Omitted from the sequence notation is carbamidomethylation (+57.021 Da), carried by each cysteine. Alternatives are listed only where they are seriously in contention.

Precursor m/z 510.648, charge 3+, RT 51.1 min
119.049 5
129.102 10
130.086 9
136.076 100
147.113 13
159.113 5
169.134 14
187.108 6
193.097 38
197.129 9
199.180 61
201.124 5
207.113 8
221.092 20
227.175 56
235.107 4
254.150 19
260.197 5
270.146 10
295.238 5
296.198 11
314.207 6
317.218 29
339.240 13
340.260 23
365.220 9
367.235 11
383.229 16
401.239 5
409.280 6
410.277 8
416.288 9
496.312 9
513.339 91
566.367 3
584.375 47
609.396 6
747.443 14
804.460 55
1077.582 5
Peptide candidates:
  LLLLSSVGYAPVGLK [0.99]
Intensity explained: 90% | Bond coverage: 11 of 14 | Protein: DNA-directed RNA polymerase subunit alpha (rpoA, P56001) | Taxon: Helicobacter pylori | Precursor neutral mass: 1528.922 Da | Residues the ladder does not order: S5-V7
Peak assignments:
119.049 5 n/a
129.102 10 y1-H2O
130.086 9 y1-NH3
136.076 100 Imm-Y
147.113 13 y1
159.113 5 y3++
169.134 14 int(PV-CO)
187.108 6 int(SV)
193.097 38 int(GY-CO)
197.129 9 int(PV)
199.180 61 a2
201.124 5 int(LS)
207.113 8 int(YA-CO)
221.092 20 int(GY)
227.175 56 b2
235.107 4 int(YA)
254.150 19 int(PVG)
260.197 5 y2
270.146 10 n/a
295.238 5 n/a
296.198 11 int(LLS-H2O)
314.207 6 int(LLS)
317.218 29 y3
339.240 13 n/a
340.260 23 b3
365.220 9 n/a
367.235 11 int(PVGL)
383.229 16 n/a
401.239 5 int(LLSS)
409.280 6 n/a
410.277 8 n/a
416.288 9 y4
496.312 9 y5-NH3
513.339 91 y5
566.367 3 n/a
584.375 47 y6
609.396 6 b6-H2O
747.443 14 y7
804.460 55 y8
1077.582 5 y11

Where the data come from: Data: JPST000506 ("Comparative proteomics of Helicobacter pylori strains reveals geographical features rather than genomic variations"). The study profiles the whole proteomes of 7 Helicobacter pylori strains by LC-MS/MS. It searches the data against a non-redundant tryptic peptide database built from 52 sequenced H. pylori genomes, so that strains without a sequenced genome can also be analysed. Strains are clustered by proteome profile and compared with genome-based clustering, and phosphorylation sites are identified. The sample: organism: Helicobacter pylori. Proteolytic enzyme: trypsin.